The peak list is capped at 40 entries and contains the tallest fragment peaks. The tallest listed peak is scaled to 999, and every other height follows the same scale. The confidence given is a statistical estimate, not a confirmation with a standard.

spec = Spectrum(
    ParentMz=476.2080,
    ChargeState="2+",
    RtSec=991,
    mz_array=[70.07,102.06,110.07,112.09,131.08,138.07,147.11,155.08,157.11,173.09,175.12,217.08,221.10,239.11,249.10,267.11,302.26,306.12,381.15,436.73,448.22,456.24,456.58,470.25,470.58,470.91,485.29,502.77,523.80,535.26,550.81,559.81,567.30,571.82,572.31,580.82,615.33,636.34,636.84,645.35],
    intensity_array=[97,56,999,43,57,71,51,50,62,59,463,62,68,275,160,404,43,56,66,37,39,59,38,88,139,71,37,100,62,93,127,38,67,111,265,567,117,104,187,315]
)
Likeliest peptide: EASESGPM(ox)K
Conf.: 0.90
Not ruled out: none
Calculated monoisotopic mass: 950.4015 Da; Precursor error: -0.1 ppm; Intensity explained: 7%; Backbone bonds with an ion: 3 of 8; Species: Ectocarpus siliculosus; Measured neutral mass: 950.401 Da; Residues the ladder does not order: E1-E4, G6-M8
Fragment ions:
| m/z | ion |
|---|---|
| 147.11 | y1+ |
| 448.22 | y4+ |
| 535.26 | y5+ |
| 102.06 | a1+ |
| 173.09 | a2+ |
| 70.07 | immonium P |

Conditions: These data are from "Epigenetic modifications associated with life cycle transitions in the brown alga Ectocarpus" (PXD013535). Sample organism: Ectocarpus siliculosus. Conditions of this sample: strain: Ec32; material: histones from isolated nuclei; extract: acid-extracted histones, SDS-PAGE gel band, protease digest. enzyme=trypsin. Spectra were recorded on Q Exactive HF-X using HCD fragmentation.